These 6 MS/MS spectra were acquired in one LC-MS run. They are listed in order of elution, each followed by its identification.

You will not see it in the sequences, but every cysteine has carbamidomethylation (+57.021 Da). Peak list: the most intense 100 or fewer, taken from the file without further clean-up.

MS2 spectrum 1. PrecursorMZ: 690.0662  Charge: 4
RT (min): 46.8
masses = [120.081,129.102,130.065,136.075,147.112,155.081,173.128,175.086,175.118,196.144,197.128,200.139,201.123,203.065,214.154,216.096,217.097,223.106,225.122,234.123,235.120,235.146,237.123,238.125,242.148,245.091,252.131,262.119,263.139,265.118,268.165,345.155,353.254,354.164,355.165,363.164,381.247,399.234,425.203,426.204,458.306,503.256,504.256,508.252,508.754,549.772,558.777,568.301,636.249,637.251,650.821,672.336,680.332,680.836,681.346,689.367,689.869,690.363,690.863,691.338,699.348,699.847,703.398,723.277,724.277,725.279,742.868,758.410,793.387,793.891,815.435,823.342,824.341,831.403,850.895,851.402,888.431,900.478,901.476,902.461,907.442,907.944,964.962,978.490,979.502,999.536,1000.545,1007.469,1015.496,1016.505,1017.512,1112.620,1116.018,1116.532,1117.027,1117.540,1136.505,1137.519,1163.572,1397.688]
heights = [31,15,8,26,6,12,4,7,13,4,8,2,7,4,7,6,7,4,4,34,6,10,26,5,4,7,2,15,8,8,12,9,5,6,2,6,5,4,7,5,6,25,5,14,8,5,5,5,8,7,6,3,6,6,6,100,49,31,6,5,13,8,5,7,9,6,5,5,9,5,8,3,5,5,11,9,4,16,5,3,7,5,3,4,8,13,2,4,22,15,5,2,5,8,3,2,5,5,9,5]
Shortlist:
* NFTYSDTNLDTSPHFNSPSKPSSGR with an M+1 precursor, 99%
Modified residues: none
Elemental formula: C118H174N34O43
Intensity explained: 30%
Cleavages seen: 14 of 24
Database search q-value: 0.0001
Source protein: Fanconi anemia group J protein homolog (Brip1, Q5SXJ3)
Position in protein: 94-118
Protein's organism: Mus musculus
Measured neutral mass: 2756.236 Da (M+1 peak)
Fragment ions: 120.08 immonium F, 136.08 immonium Y, 175.12 y1, 234.12 a2, 245.09 b2-17, 252.13 y5^2+, 262.12 b2, 345.16 b3-18, 363.16 b3, 503.26 y5, 504.26 y5 isotope, 650.82 y12^2+, 699.35 y13^2+, 699.85 y13^2+ isotope, 742.87 y14^2+, 793.39 y15^2+, 793.89 y15^2+ isotope, 815.44 y8, 850.90 y16^2+, 851.40 y16^2+ isotope, 902.46 y9, 907.44 y17^2+, 907.94 y17^2+ isotope, 1116.02 y21^2+, 1163.57 y11, 1397.69 y13

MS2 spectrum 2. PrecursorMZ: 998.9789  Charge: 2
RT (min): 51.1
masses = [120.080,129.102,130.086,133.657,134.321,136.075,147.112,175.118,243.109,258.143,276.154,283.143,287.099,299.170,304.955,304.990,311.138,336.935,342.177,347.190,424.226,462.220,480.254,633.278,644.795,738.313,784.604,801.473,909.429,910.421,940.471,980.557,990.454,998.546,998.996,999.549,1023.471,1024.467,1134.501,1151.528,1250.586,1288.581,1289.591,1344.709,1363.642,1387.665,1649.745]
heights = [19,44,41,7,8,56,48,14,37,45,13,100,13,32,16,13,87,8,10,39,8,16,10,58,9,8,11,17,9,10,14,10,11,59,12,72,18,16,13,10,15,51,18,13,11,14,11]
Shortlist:
* YFLGQVHQNYIGNDAEK with an M+1 precursor, 99%
Modified residues: none
Elemental formula: C90H130N24O28
Intensity explained: 71%
Cleavages seen: 13 of 16
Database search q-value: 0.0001
Source protein: GTPase-activating Rap/Ran-GAP domain-like protein 3 (Garnl3, Q3V0G7)
Position in protein: 125-141
Protein's organism: Mus musculus
Measured neutral mass: 1995.943 Da (M+1 peak)
Fragment ions: 120.08 immonium F, 129.10 y1-18, 130.09 y1-17, 136.08 immonium Y, 147.11 y1, 243.11 QN internal, 258.14 y2-18, 276.15 y2, 283.14 a2, 287.10 GND internal, 299.17 LGQ internal, 311.14 b2, 347.19 y3, 424.23 b3, 462.22 y4, 633.28 y6, 644.80 y11^2+, 909.43 y8, 1023.47 y9, 1024.47 y9 isotope, 1134.50 y10-17, 1151.53 y10, 1250.59 b10, 1288.58 y11, 1289.59 y11 isotope, 1387.67 y12, 1649.75 b14

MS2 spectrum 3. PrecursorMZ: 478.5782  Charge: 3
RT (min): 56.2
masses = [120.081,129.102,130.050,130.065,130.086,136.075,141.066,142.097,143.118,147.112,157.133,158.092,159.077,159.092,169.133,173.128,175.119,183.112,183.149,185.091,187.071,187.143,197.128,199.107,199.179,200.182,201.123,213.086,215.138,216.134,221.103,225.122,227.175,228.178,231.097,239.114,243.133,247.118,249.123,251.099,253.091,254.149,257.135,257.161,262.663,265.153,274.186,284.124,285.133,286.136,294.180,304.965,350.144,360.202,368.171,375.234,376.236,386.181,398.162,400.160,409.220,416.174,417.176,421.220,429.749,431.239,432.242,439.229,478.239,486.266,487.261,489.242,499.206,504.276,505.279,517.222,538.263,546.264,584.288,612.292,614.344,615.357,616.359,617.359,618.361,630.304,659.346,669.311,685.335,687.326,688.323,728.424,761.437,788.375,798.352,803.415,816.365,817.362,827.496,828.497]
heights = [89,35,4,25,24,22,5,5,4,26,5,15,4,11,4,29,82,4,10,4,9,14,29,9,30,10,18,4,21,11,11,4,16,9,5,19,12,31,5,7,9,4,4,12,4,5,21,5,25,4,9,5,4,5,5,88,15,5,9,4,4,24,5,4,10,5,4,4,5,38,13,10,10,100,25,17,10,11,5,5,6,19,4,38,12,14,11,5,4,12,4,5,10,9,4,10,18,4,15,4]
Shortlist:
* MFHTLGELETVR with an M+1 precursor, 99%
Modified residues: none
Elemental formula: C63H101N17O19S
Intensity explained: 63%
Cleavages seen: 9 of 11
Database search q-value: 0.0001
Source protein: Leucine-rich repeat-containing protein 46 (Lrrc46, Q9DAP0)
Position in protein: 43-54
Protein's organism: Mus musculus
Measured neutral mass: 1432.713 Da (M+1 peak)
Fragment ions: 120.08 immonium F, 158.09 y1-17, 159.08 GE-28 internal, 173.13 TV-28 internal, 175.12 y1, 183.11 TV-18 internal, 187.07 GE internal, 187.14 TL-28 internal, 197.13 TL-18 internal, 201.12 TV internal, 213.09 ET-18 internal, 215.14 TL internal, 221.10 HT-18 internal, 225.12 EL-18 internal, 231.10 ET internal, 239.11 HT internal, 243.13 EL internal, 257.16 y2-17, 274.19 y2, 285.13 FH internal, 286.14 FH internal isotope, 368.17 FHT-18 internal, 375.23 y3, 376.24 y3 isotope, 386.18 FHT internal, 398.16 b3-18, 409.22 HTLG internal, 416.17 b3, 417.18 b3 isotope, 486.27 y4-18, 499.21 b4-18, 504.28 y4, 505.28 y4 isotope, 517.22 b4, 612.29 b5-18, 617.36 y5, 618.36 y5 isotope, 630.30 b5, 669.31 b6-18, 687.33 b6, 688.32 b6 isotope, 788.38 a7, 798.35 b7-18, 816.37 b7, 817.36 b7 isotope

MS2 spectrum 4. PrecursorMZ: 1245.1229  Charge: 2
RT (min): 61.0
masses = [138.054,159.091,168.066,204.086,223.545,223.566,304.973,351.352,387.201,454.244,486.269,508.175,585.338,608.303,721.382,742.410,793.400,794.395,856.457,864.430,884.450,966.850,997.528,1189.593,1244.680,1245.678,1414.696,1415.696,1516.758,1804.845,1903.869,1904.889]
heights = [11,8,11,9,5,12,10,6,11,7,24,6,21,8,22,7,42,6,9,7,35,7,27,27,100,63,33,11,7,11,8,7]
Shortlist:
* VVSWLVSSDTPQPEVAPPAHESR with an M+1 precursor, 90%
Modified residues: none
Elemental formula: C110H170N30O36
Intensity explained: 35%
Cleavages seen: 6 of 22
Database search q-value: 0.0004
Source protein: Segment polarity protein dishevelled homolog DVL-2 (Dvl2, Q60838)
Position in protein: 85-107
Protein's organism: Mus musculus
Measured neutral mass: 2488.231 Da (M+1 peak)
Fragment ions: 159.09 immonium W, 387.20 SWL internal, 454.24 b4-18, 486.27 VSWL internal, 585.34 b5, 793.40 y7, 864.43 y8, 1189.59 y11, 1414.70 y13, 1415.70 y13 isotope, 1804.85 y17

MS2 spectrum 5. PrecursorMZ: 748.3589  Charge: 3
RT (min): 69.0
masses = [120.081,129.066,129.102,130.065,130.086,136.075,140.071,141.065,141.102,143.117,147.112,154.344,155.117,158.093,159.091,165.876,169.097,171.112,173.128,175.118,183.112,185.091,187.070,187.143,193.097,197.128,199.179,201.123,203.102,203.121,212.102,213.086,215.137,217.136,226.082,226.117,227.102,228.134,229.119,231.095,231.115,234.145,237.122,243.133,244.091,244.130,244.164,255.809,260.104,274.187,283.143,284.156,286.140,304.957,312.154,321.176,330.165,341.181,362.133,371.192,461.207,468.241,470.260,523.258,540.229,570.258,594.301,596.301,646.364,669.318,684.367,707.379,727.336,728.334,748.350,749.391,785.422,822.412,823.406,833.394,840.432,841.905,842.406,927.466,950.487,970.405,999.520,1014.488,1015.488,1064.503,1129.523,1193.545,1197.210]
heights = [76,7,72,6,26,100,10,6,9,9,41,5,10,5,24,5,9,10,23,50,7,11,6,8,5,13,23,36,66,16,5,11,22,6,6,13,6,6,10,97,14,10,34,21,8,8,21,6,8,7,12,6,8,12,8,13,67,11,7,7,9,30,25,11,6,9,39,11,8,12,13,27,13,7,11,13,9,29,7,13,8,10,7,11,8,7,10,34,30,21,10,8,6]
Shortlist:
* TEVMVPDKDNVSSLMQFSSK with an M+1 precursor, 99%
Modified residues: none
Elemental formula: C95H156N24O34S2
Intensity explained: 46%
Cleavages seen: 14 of 19
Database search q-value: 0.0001
Source protein: Protein-associating with the carboxyl-terminal domain of ezrin (Scyl3, Q9DBQ7)
Position in protein: 690-709
Protein's organism: Mus musculus
Measured neutral mass: 2242.055 Da (M+1 peak)
Fragment ions: 120.08 immonium F, 129.10 y1-18, 130.09 y1-17, 147.11 y1, 203.10 a2, 213.09 b2-18, 226.12 y4-17^2+, 231.10 b2, 234.15 y2, 312.15 b3-18, 321.18 y3, 330.17 b3, 341.18 PDK internal, 461.21 b4, 468.24 y4, 596.30 y5, 669.32 PDKDNV internal, 727.34 y6, 728.33 y6 isotope, 822.41 y7-18, 833.39 y15-17^2+, 840.43 y7, 841.91 y15^2+, 842.41 y15^2+ isotope, 927.47 y8, 1014.49 y9, 1015.49 y9 isotope, 1129.52 b10

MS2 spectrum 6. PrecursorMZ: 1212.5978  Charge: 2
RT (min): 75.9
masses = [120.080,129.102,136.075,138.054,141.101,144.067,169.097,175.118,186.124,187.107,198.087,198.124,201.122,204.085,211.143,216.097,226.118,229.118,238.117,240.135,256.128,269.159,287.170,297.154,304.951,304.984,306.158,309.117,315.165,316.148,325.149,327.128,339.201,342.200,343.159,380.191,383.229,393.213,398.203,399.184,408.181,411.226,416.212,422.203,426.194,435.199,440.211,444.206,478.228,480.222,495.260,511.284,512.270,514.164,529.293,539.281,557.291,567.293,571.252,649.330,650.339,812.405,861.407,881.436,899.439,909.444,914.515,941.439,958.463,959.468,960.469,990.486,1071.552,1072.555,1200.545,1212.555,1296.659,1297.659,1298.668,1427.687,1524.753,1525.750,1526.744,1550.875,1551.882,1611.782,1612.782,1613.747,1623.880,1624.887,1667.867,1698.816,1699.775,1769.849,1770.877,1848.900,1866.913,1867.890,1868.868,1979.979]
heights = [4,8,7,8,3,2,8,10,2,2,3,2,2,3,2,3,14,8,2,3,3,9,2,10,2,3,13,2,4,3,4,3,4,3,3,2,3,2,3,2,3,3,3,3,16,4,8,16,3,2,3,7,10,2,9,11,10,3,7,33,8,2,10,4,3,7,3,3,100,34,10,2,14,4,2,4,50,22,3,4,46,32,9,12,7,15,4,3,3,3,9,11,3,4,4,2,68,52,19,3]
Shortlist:
* AGSVELPASSPMPQLPPDTLEMR with an M+1 precursor, 99%
Modified residues: none
Elemental formula: C104H171N27O35S2
Intensity explained: 74%
Cleavages seen: 17 of 22
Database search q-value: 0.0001
Source protein: Ribonuclease P protein subunit p25-like protein (Rpp25l, Q99JH1)
Position in protein: 7-29
Protein's organism: Mus musculus
Measured neutral mass: 2423.181 Da (M+1 peak)
Fragment ions: 141.10 PA-28 internal, 169.10 PA internal, 175.12 y1, 187.11 SV internal, 198.09 b3-18, 198.12 PQ-28 internal, 201.12 VE-28 internal, 211.14 LP internal, 216.10 b3, 226.12 PQ internal, 229.12 VE internal, 238.12 PAS-18 internal, 256.13 PAS internal, 287.17 a4, 297.15 b4-18, 306.16 y2, 315.17 b4, 316.15 SVE internal, 339.20 PQL internal, 342.20 VEL internal, 343.16 PASS internal, 416.21 a5, 426.19 b5-18, 435.20 y3, 440.21 PASSP internal, 444.21 b5, 529.29 a6, 539.28 b6-18, 557.29 b6, 567.29 PMPQL internal, 571.25 PASSPM internal, 649.33 y5, 650.34 y5 isotope, 812.41 b9, 861.41 y7, 881.44 b10-18, 899.44 b10, 941.44 y8-17, 958.46 y8, 959.47 y8 isotope, 960.47 y8 2nd isotope, 990.49 y18^2+, 1071.55 y9, 1072.56 y9 isotope, 1296.66 y11, 1297.66 y11 isotope, 1298.67 y11 2nd isotope, 1427.69 y12, 1524.75 y13, 1525.75 y13 isotope, 1526.74 y13 2nd isotope, 1611.78 y14, 1612.78 y14 isotope, 1698.82 y15, 1769.85 y16, 1848.90 y17-18, 1866.91 y17, 1979.98 y18

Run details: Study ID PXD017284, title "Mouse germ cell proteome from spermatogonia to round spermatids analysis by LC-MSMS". The sample originates from Mus musculus. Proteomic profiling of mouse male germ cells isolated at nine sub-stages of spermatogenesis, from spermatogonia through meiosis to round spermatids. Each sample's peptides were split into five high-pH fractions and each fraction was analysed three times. Lysis in urea/thiourea/SDS buffer, DTT reduction, IAM alkylation, trypsin digestion; high-pH reversed-phase fractionation into five fractions; Ultimate 3000 nanoLC with Q Exactive HF data-dependent MS/MS. Recorded for this sample: material: male germ cells; fraction: fraction 3. Proteins were cut into peptides with trypsin. The measurements used Q Exactive HF as the mass spectrometer and HCD for fragmentation.